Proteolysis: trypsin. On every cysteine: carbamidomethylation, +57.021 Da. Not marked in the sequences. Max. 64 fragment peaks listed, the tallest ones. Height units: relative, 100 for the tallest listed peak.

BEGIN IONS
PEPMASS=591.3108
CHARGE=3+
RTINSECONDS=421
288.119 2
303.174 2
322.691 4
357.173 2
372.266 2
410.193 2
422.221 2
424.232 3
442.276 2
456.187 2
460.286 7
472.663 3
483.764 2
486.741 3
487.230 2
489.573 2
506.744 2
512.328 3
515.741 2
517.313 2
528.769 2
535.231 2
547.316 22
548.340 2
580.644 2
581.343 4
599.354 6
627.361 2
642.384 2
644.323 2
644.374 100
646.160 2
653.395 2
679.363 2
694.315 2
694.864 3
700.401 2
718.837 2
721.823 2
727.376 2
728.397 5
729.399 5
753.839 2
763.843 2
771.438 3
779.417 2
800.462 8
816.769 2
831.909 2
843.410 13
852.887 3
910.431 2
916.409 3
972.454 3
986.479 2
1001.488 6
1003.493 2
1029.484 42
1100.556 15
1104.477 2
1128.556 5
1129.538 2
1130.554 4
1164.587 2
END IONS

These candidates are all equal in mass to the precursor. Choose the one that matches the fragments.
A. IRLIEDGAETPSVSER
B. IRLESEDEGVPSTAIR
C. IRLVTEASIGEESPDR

Selected: B, IRLESEDEGVPSTAIR. b and y ions matched to peaks: 0 for A, 14 for B and 0 for C.

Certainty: very high, 99%
Fragment assignments: y6(2+) (322.691), b7(2+) (422.221), y4-18 (442.276), y4 (460.286), b8(2+) (486.741), b4 (512.328), y5 (547.316), b5-18 (581.343), b5 (599.354), y6 (644.374), a6 (700.401), b6 (728.397), y8 (800.462), b7 (843.410), b8 (972.454), a9 (1001.488), b9 (1029.484), a10 (1100.556), b10 (1128.556)